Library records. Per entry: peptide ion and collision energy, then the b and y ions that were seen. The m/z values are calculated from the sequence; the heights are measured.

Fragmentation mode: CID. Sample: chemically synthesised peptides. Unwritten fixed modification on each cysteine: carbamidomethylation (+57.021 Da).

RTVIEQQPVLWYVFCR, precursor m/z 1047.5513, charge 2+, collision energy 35
335.150/10 <y2>
357.224/40 <b3>
470.309/70 <b4>
476.764/20 <b8^2>
482.218/80 <y3>
526.298/20 <b9^2>
571.794/140 <y8^2>
581.286/120 <y4>
582.840/170 <b10^2>
599.351/539 <b5>
620.321/10 <y9^2>
675.880/150 <b11^2>
684.350/30 <y10^2>
727.410/280 <b6>
744.350/240 <y5>
748.379/60 <y11^2>
757.412/80 <b12^2>
806.946/40 <b13^2>
812.901/30 <y12^2>
855.468/460 <b7>
869.443/30 <y13^2>
880.480/30 <b14^2>
918.977/40 <y14^2>
930.429/240 <y6>
952.521/80 <b8>
960.495/50 <b15^2>
969.501/30 <y15^2>
1043.513/20 <y7>
1051.589/100 <b9>
1142.582/40 <y8>
1164.674/659 <b10>
1239.634/999 <y9>
1350.753/549 <b11>
1367.693/320 <y10>
1495.751/999 <y11>
1513.816/370 <b12>
1612.885/390 <b13>
1624.794/230 <y12>
1737.878/120 <y13>
1759.953/240 <b14>
1836.947/200 <y14>
1919.984/240 <b15>
1937.994/310 <y15>

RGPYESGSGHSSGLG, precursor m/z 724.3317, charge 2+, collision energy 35
214.130/10 <b2>
351.164/20 <y8^2>
420.209/60 <y5>
423.191/10 <y10^2>
446.201/20 <b9^2>
474.246/40 <b4>
514.731/270 <b10^2>
557.268/80 <y6>
558.247/500 <b11^2>
569.244/20 <y12^2>
601.763/210 <b12^2>
603.289/190 <b5>
614.289/80 <y7>
617.770/20 <y13^2>
630.274/949 <b13^2>
646.281/30 <y14^2>
686.816/999 <b14^2>
690.321/70 <b6>
701.321/70 <y8>
747.342/40 <b7>
758.343/40 <y9>
834.374/90 <b8>
845.375/100 <y10>
891.396/170 <b9>
974.417/30 <y11>
1028.454/350 <b10>
1115.486/40 <b11>
1291.555/10 <y14>

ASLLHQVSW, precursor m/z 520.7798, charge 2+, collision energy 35
159.076/30 <b2>
205.097/380 <y1>
272.160/20 <b3>
292.129/739 <y2>
385.245/20 <b4>
391.198/20 <y3>
418.735/50 <b8^2>
441.745/90 <y7^2>
485.261/20 <y8^2>
650.362/40 <b6>
656.315/70 <y5>
749.430/999 <b7>
769.399/50 <y6>
836.462/689 <b8>
882.483/40 <y7>

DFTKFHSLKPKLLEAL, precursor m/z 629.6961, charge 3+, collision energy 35
203.139/78 <y2>
246.626/16 <b4^2>
263.103/94 <b2>
332.182/31 <y3>
343.726/47 <y6^2>
364.150/47 <b3>
388.690/78 <b6^2>
392.252/47 <y7^2>
432.206/94 <b7^2>
445.266/31 <y4>
456.300/109 <y8^2>
488.748/78 <b8^2>
492.245/62 <b4>
512.842/47 <y9^2>
552.795/437 <b9^2>
556.358/500 <y10^2>
558.350/78 <y5>
601.322/297 <b10^2>
639.314/62 <b5>
665.369/62 <b11^2>
686.445/62 <y6>
698.422/359 <y12^2>
721.911/109 <b12^2>
762.469/359 <y13^2>
776.373/250 <b6>
778.453/390 <b13^2>
783.497/765 <y7>
812.993/999 <y14^2>
842.975/515 <b14^2>
863.405/78 <b7>
878.493/812 <b15^2>
886.527/47 <y15^2>
911.592/125 <y8>
976.489/187 <b8>
1024.677/47 <y9>
1104.584/47 <b9>
1111.708/78 <y10>

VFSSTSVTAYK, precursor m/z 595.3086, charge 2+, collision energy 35
247.144/220 <b2>
310.176/30 <y2>
334.176/60 <b3>
381.213/40 <y3>
421.208/10 <b4>
472.240/10 <y9^2>
482.261/80 <y4>
522.256/30 <b5>
545.774/40 <y10^2>
581.329/50 <y5>
609.288/10 <b6>
668.361/150 <y6>
708.356/20 <b7>
769.409/120 <y7>
856.441/140 <y8>
880.441/10 <b9>
943.473/999 <y9>
1043.504/20 <b10>
1090.542/30 <y10>

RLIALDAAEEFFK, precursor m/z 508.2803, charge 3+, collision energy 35
147.113/20 <y1>
227.660/20 <b4^2>
270.192/40 <b2>
284.202/80 <b5^2>
285.650/20 <y4^2>
294.181/160 <y2>
341.716/120 <b6^2>
350.171/70 <y5^2>
377.235/739 <b7^2>
383.277/90 <b3>
385.690/200 <y6^2>
412.753/869 <b8^2>
421.208/270 <y7^2>
441.250/180 <y3>
454.314/260 <b4>
477.274/310 <b9^2>
478.722/320 <y8^2>
535.264/50 <y9^2>
541.796/120 <b10^2>
567.398/280 <b5>
570.292/450 <y4>
570.782/160 <y10^2>
615.330/330 <b11^2>
627.324/20 <y11^2>
682.425/500 <b6>
683.866/220 <y12^2>
688.864/509 <b12^2>
699.335/999 <y5>
753.462/360 <b7>
770.372/589 <y6>
824.499/70 <b8>
841.409/110 <y7>
956.436/60 <y8>
1082.584/10 <b10>

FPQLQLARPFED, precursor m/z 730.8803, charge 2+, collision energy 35
245.128/110 <b2>
263.087/20 <y2>
373.187/50 <b3>
410.156/30 <y3>
477.780/30 <b8^2>
486.271/120 <b4>
488.248/10 <y8^2>
507.209/679 <y4>
526.306/30 <b9^2>
599.840/340 <b10^2>
608.820/60 <y10^2>
614.330/150 <b5>
657.346/559 <y11^2>
663.310/500 <y5>
664.362/879 <b11^2>
734.347/30 <y6>
798.451/190 <b7>
847.431/330 <y7>
954.552/999 <b8>
975.489/320 <y8>
1088.573/200 <y9>
1198.673/60 <b10>
1216.632/110 <y10>

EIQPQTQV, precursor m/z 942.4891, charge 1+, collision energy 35
347.193/30 <y3>
371.193/10 <b3>
572.304/999 <y5>
596.304/20 <b5>
697.352/80 <b6>
700.362/130 <y6>
825.410/250 <b7>

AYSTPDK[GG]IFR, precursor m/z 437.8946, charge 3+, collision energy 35
175.119/40 <y1>
235.108/230 <b2>
322.140/150 <b3>
339.208/120 <y4^2>
396.722/20 <y5^2>
423.187/40 <b4>
435.271/10 <y3>
445.248/430 <y6^2>
495.748/90 <b8^2>
539.288/999 <y8^2>
569.282/10 <b9^2>
620.820/110 <y9^2>
889.489/30 <y6>

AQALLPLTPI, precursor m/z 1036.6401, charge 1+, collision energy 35
330.202/20 <y3>
384.224/20 <b4>
497.308/90 <b5>
540.339/440 <y5>
594.361/20 <b6>
653.423/60 <y6>
707.445/60 <b7>
808.493/999 <b8>
837.544/10 <y8>
905.545/20 <b9>

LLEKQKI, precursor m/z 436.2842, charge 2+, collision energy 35
132.102/30 <y1>
227.175/370 <b2>
242.660/30 <b4^2>
260.197/40 <y2>
323.200/60 <y5^2>
356.218/80 <b3>
370.737/290 <b6^2>
379.742/999 <y6^2>
388.255/50 <y3>
484.313/30 <b4>
516.350/190 <y4>
612.372/90 <b5>
645.393/899 <y5>
740.466/160 <b6>
758.477/270 <y6>

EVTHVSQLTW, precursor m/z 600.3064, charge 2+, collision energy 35
205.097/460 <y1>
306.145/509 <y2>
419.229/170 <y3>
447.738/50 <b8^2>
467.225/20 <b4>
486.251/10 <y8^2>
498.261/539 <b9^2>
547.287/60 <y4>
566.293/80 <b5>
634.320/50 <y5>
653.325/60 <b6>
733.388/20 <y6>
781.384/200 <b7>
870.447/10 <y7>
894.468/579 <b8>
971.495/40 <y8>
995.516/999 <b9>
1070.563/10 <y9>

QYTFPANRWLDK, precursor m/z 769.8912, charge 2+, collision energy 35
262.140/125 <y2>
292.129/125 <b2>
375.224/187 <y3>
393.177/62 <b3>
500.272/250 <y8^2>
540.245/62 <b4>
561.303/125 <y4>
573.806/62 <y9^2>
624.330/312 <y10^2>
696.838/250 <b11^2>
705.862/375 <y11^2>
708.335/62 <b6>
717.404/125 <y5>
831.447/62 <y6>
902.484/62 <y7>
999.537/999 <y8>
1146.605/187 <y9>
1247.653/187 <y10>
1277.643/125 <b10>
1392.670/250 <b11>